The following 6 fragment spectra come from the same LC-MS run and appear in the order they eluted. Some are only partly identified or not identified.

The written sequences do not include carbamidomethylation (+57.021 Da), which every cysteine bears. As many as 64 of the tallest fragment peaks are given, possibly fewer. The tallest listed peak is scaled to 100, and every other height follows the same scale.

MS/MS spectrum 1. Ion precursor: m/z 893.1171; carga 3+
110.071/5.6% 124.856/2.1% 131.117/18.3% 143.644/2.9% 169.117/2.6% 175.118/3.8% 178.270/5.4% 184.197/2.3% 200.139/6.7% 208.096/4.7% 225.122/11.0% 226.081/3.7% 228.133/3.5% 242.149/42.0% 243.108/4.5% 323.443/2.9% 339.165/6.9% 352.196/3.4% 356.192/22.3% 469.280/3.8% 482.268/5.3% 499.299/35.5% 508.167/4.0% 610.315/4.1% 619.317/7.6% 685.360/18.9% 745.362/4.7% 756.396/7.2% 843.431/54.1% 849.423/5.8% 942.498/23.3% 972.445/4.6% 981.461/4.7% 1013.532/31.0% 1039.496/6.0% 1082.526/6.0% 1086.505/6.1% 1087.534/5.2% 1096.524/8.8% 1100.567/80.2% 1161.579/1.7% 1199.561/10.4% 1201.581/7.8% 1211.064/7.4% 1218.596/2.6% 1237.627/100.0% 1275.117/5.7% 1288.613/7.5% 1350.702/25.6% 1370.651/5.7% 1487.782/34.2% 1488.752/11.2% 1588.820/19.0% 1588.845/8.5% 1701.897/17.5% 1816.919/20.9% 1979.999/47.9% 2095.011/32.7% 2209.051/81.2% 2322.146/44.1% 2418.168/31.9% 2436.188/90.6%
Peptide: LQNLNDYDLTHLHSAVSAGEPLNR
Conf.: 0.99
Other candidates: -
Neutral mass: 2676.329 Da
Residues the ladder does not order: L1-Q2, G19-E20, P21-N23
Labelled peaks:
* 1237.627 = y12
* 2436.188 = y22
* 2209.051 = y20
* 1100.567 = y11
* 843.431 = y8
* 1979.999 = y18
* 2322.146 = y21
* 242.149 = b2
* 499.299 = y4
* 1487.782 = y14
* 2095.011 = y19
* 2418.168 = y22-18
* 1013.532 = y10
* 1350.702 = y13
* 942.498 = y9
* 356.192 = b3
* 1816.919 = y17
* 1588.820 = y15
* 685.360 = y6
* 1701.897 = y16
* 225.122 = b2-17
* 1096.524 = y20-17(2+)
* 619.317 = y12(2+)
* 756.396 = y7
* 339.165 = b3-17
* 200.139 = internal NL-28
* 1039.496 = y19-17(2+)
* 110.071 = imm. H
* 482.268 = y4-17
* 243.108 = internal QN
* 610.315 = y12-18(2+)
* 508.167 = internal NDYD
* 175.118 = y1
* 469.280 = b4
* 228.133 = internal NL
* 352.196 = internal LTH
* 1218.596 = y22(2+)
* 1161.579 = y21(2+)

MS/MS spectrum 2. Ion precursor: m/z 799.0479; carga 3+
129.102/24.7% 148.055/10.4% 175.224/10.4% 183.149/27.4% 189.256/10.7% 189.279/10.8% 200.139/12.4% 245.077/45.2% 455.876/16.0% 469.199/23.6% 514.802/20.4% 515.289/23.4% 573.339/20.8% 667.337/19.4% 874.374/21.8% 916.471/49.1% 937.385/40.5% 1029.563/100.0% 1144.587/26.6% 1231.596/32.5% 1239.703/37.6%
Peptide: M[Oxidation]FSHGTLM[Oxidation]LNSDLDEVQNALK
Conf.: 0.90
Other candidates: -
Species: Staphylococcus aureus
Neutral mass: 2394.122 Da
Residues the ladder does not order: M1-M8, L9-N10, D14-V16, Q17-K21
Labelled peaks:
* 1029.563 = y9
* 916.471 = y8
* 245.077 = internal DE
* 937.385 = b8
* 1231.596 = y11
* 1144.587 = y10
* 129.102 = y1-18
* 469.199 = b8(2+)
* 515.289 = y9(2+)
* 573.339 = y5

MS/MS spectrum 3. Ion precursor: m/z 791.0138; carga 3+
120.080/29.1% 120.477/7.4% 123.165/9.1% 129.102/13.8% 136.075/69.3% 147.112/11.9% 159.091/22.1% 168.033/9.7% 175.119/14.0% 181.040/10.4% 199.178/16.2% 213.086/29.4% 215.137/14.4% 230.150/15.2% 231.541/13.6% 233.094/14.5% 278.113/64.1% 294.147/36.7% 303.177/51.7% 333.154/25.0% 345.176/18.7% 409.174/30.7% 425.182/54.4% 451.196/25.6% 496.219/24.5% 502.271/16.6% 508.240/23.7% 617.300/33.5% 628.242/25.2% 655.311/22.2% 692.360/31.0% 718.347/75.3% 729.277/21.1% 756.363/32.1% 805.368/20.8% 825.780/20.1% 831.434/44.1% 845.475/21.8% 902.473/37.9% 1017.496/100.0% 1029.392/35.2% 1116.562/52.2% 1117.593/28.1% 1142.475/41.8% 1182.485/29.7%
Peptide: YNFAITPDWNDYDTFVDM[Oxidation]K
Conf.: 0.99
Other candidates: -
Species: Staphylococcus aureus
Neutral mass: 2370.020 Da
Residues the ladder does not order: Y1-N2, I5-D13
Labelled peaks:
* 136.075 = imm. Y
* 278.113 = b2
* 425.182 = b3
* 294.147 = y2
* 756.363 = y6
* 692.360 = y6-64
* 409.174 = y3
* 120.080 = imm. F
* 333.154 = internal NFA
* 496.219 = b4
* 508.240 = y4
* 655.311 = y5
* 159.091 = imm. W
* 345.176 = y3-64
* 230.150 = y2-64
* 129.102 = y1-18
* 147.112 = y1

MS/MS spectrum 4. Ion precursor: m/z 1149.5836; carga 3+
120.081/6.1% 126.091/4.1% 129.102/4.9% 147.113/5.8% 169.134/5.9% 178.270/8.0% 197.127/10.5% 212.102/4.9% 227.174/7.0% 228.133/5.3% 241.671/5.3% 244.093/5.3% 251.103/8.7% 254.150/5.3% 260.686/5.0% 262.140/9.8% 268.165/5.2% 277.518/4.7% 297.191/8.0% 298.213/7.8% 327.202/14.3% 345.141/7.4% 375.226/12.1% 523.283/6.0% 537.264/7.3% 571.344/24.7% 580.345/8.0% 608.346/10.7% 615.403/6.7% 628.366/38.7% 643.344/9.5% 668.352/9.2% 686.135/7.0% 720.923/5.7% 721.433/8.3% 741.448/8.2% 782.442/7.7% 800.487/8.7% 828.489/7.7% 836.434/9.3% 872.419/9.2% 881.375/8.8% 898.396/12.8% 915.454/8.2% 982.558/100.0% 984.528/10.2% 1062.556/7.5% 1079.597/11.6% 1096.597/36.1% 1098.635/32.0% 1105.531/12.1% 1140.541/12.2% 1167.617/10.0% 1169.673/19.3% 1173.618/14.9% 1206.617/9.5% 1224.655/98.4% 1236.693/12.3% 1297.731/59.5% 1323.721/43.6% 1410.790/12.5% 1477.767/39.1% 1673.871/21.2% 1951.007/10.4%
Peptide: SYFGTDNIELATQDEIVNLVGANPGSLGPVIDK
Conf.: 0.90
Other candidates: -
Species: Staphylococcus aureus
Neutral mass: 3445.729 Da
Residues the ladder does not order: S1-Y2, F3-I8, E9-L19, G21-A22, P24-G25, P29-V30
Labelled peaks:
* 982.558 = y10
* 1224.655 = y13
* 1323.721 = y14
* 628.366 = y6
* 1096.597 = y11
* 571.344 = y5
* 327.202 = internal IVN
* 898.396 = b8
* 375.226 = y3
* 197.127 = internal PV
* 262.140 = y2
* 881.375 = b8-17
* 251.103 = b2
* 741.448 = y7
* 828.489 = y8
* 345.141 = internal TQD
* 120.081 = imm. F
* 169.134 = internal PV-28
* 147.113 = y1
* 228.133 = internal NI
* 254.150 = internal GPV
* 244.093 = internal QD
* 268.165 = internal LGP
* 212.102 = internal NP
* 129.102 = y1-18

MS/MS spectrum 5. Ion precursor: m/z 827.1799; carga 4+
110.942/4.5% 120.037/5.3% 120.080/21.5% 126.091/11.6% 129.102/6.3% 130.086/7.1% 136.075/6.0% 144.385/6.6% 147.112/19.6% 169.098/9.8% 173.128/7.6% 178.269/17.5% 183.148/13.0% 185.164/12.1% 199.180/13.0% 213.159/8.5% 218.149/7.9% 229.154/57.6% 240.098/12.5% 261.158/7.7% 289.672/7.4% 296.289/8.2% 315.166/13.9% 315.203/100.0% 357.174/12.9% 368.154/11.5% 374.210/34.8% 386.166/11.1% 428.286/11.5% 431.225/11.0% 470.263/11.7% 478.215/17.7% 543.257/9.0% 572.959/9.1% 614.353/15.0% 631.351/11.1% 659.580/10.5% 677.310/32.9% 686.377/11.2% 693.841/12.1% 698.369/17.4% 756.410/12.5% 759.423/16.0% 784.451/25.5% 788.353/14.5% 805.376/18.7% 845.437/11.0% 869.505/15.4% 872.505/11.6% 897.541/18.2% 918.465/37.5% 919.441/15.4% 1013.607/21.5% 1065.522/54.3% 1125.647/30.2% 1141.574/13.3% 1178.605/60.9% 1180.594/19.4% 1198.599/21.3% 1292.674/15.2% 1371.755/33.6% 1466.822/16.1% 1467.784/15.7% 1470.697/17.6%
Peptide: IIM[Oxidation]LGSQIDDNVANSIVSQLLFLQAQDSEK
Conf.: 0.90
Other candidates: -
Species: Staphylococcus aureus
Neutral mass: 3304.690 Da
Residues the ladder does not order: I1-M3, L4-S6, Q7-I8, D9-L20, A25-Q26, D27-E29
Labelled peaks:
* 1178.605 = y10
* 1065.522 = y9
* 918.465 = y8
* 374.210 = b3
* 677.310 = y6
* 120.080 = imm. F
* 1198.599 = b11-18
* 147.112 = y1
* 805.376 = y7
* 478.215 = y4
* 788.353 = y7-17
* 315.166 = internal NSI
* 199.180 = a2
* 357.174 = internal QID
* 872.505 = b8
* 631.351 = b6
* 130.086 = y1-17
* 129.102 = y1-18

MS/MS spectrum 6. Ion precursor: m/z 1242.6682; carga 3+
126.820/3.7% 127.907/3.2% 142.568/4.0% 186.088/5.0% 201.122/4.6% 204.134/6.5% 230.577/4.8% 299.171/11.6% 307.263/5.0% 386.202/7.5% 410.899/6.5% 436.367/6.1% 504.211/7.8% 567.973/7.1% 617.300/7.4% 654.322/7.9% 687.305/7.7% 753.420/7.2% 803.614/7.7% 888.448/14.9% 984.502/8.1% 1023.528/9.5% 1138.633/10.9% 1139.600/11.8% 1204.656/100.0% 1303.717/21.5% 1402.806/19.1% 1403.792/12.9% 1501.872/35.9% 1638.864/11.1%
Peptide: NALSPSQVLEVIVDETNQSTVVVVPDYQLSLAIGK
Conf.: 0.60
Other candidates: -
Neutral mass: 3724.983 Da
Labelled peaks:
* 1204.656 = y11
* 1501.872 = y14
* 1303.717 = y12
* 1402.806 = y13
* 299.171 = b3
* 504.211 = internal PDYQ
* 386.202 = b4
* 204.134 = y2
* 186.088 = b2
* 201.122 = internal LS

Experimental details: The sample was taken from Staphylococcus aureus. The sample was digested using trypsin. Instrument used: Orbitrap Fusion Lumos.